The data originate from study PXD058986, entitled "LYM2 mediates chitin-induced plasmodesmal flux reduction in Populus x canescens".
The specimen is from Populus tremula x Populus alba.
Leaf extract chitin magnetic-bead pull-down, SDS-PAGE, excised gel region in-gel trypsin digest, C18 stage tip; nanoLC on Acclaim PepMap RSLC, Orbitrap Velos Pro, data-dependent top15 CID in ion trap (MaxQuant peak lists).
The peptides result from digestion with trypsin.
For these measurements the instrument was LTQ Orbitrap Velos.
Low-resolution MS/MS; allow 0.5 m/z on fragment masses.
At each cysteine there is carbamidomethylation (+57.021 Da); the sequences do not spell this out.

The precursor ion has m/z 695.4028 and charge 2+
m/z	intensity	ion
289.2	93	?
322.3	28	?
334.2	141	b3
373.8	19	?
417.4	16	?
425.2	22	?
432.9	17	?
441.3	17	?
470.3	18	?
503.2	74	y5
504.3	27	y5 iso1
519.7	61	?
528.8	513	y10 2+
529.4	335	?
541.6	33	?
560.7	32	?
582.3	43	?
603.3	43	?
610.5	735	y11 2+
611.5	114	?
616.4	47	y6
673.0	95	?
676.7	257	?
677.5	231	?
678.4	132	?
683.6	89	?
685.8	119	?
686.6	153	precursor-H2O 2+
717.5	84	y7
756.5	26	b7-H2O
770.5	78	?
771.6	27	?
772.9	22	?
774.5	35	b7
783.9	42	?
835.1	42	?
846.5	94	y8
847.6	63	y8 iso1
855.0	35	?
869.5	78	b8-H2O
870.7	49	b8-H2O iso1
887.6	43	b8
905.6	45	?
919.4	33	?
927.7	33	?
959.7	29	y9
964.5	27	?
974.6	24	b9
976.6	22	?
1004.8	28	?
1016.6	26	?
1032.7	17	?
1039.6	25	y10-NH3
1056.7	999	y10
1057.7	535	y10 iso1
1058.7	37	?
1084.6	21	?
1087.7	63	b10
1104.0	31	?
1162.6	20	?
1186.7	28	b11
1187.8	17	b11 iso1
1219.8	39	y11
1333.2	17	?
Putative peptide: GLYPIETISIVGK, very high, 99%
PTMs: none; Formula: C65H108N14O19; Monoisotopic mass: 1388.7915 Da; Precursor mass error: -0.3 ppm; Intensity explained: 62%; From protein: Pyruvate kinase (D5086_0000055450, A0A4U5QQM7); Residues the ladder does not order: G1-L2, G12-K13